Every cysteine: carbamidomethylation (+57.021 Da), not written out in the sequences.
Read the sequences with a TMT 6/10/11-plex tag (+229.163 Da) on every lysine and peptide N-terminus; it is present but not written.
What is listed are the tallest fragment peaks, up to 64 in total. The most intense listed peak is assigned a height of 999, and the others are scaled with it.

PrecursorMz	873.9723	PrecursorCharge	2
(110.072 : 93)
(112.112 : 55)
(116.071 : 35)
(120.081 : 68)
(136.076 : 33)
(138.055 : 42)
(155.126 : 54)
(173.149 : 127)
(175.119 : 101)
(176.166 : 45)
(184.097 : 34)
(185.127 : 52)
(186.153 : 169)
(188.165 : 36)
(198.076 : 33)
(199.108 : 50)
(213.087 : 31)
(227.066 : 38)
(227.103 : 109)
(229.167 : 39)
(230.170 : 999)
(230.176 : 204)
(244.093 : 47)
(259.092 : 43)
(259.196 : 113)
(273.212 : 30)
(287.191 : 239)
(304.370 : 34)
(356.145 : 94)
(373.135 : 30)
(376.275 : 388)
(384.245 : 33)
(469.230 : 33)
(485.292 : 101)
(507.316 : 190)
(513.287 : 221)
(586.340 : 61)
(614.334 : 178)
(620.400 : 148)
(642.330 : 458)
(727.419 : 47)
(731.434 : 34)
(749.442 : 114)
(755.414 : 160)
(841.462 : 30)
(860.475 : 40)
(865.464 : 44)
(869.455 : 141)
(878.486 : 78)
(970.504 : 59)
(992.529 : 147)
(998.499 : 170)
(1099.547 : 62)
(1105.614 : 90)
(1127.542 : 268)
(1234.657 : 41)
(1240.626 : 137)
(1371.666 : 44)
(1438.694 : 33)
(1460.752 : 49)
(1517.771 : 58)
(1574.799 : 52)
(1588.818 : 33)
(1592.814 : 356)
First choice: GPEEINEELMK
Chance of being right: 0.99
Molecular formula: C70[13C]8H129N15[15N]2O25S
Backbone bonds with an ion: 10 of 10
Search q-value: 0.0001
Protein: Cytosolic phospholipase A2 (PLA2G4A, P47712)
Position in protein: 247-257
Organism: Homo sapiens
Stretches of unproven order: none
Peaks accounted for:
199.11 → internal-PE-CO
227.10 → internal-PE
230.17 → cleaved tag
244.09 → internal-NE
259.09 → internal-EE
259.20 → a1
287.19 → b1
356.15 → internal-PEE
373.14 → internal-NEE
376.28 → y1
384.25 → b2
469.23 → internal-PEEI
485.29 → a3
507.32 → y2
513.29 → b3
614.33 → a4
620.40 → y3
642.33 → b4
727.42 → a5
731.43 → y4-H2O
749.44 → y4
755.41 → b5
841.46 → a6
860.48 → y5-H2O
865.46 → p-NH3++
869.46 → b6
878.49 → y5
970.50 → a7
992.53 → y6
998.50 → b7
1099.55 → a8
1105.61 → y7
1127.54 → b8
1234.66 → y8
1240.63 → b9
1371.67 → b10
1460.75 → y10

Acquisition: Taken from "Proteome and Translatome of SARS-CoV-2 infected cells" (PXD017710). Organism: Homo sapiens. Sample details: run type: fraction series; material: cells; fraction: 1. Proteins were subjected to digestion with trypsin. The fragmentation method was HCD, and the measurements were made on Q Exactive HF.